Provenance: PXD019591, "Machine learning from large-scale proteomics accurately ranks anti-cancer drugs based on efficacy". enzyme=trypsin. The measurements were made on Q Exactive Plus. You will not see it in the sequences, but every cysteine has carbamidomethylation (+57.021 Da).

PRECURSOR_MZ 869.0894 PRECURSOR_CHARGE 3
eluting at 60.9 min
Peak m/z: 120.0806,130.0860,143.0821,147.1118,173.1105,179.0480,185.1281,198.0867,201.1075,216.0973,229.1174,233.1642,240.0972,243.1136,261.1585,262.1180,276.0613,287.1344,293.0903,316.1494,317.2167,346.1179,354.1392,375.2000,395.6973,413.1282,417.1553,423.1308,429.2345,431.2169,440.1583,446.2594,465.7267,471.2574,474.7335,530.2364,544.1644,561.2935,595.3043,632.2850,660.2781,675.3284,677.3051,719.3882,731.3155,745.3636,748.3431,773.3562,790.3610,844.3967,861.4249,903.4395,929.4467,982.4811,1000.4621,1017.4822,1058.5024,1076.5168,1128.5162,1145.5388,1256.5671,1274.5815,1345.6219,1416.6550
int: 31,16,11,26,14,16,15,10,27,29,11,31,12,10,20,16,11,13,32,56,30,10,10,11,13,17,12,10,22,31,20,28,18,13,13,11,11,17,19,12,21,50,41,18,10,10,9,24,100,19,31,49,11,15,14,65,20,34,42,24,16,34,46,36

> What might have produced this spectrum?
LFNCAALASQIAAEQNLDNDEGLK
Estimated confidence: 98%

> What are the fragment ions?
790.3610 y7, 1017.4822 y9, 675.3284 y6, 903.4395 y8, 1345.6219 y12, 1128.5162 y10-NH3, 677.3051 b6, 1416.6550 y13, 1076.5168 b10, 1274.5815 y11, 861.4249 b8, 233.1642 a2, 120.0806 imm(F), 317.2167 y3, 216.0973 SQ internal, 446.2594 y4, 147.1118 y1, 773.3562 b7-NH3, 1145.5388 y10, 429.2345 y4-NH3, 660.2781 b6-NH3, 261.1585 b2, 1058.5024 b10-H2O, 844.3967 b8-NH3, 262.1180 FN internal, 130.0860 y1-NH3, 1256.5671 y11-H2O, 185.1281 AL internal, 1000.4621 y9-NH3, 287.1344 ASQ internal, 417.1553 NCAA internal, 375.2000 b3, 143.0821 AA internal, 229.1174 LD internal, 198.0867 SQ-H2O internal, 346.1179 NCA internal

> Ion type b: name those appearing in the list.
b2, b3, b6, b8 and b10.